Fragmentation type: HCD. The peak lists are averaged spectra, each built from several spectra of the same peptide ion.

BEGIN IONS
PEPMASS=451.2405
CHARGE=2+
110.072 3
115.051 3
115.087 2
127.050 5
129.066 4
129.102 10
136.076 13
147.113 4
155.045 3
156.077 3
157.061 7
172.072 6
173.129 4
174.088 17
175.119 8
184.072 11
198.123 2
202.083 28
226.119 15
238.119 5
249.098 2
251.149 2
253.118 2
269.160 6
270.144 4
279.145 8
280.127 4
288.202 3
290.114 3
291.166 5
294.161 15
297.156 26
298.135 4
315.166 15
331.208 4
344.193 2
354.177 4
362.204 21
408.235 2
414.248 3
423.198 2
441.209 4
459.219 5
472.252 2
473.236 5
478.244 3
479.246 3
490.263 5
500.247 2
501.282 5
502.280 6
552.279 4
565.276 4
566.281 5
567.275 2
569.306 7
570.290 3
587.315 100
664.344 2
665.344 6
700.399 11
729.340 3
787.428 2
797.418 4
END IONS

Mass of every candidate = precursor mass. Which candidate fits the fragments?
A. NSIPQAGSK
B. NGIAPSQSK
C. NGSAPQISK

Result: A, NSIPQAGSK. Matched b and y ions stand at 10 for A, 4 for B and 3 for C.

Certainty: 99%
Ions assigned:
- y1, 147.11
- y3, 291.17
- y4, 362.20
- y5, 490.26
- y6, 587.32
- y6^2, 294.16
- y7, 700.40
- y8, 787.43
- b2, 202.08
- b3, 315.17
- y1-H2O, 129.10
- y4-H2O, 344.19
- y5-H2O, 472.25
- y5-NH3, 473.24
- y6-H2O, 569.31
- y6-NH3, 570.29
- b2-H2O, 184.07
- b3-H2O, 297.16
- a2, 174.09
- int(AG), 129.07
- int(PQ-CO), 198.12
- int(PQ), 226.12
- int(PQAG), 354.18
- int(PQAGS), 441.21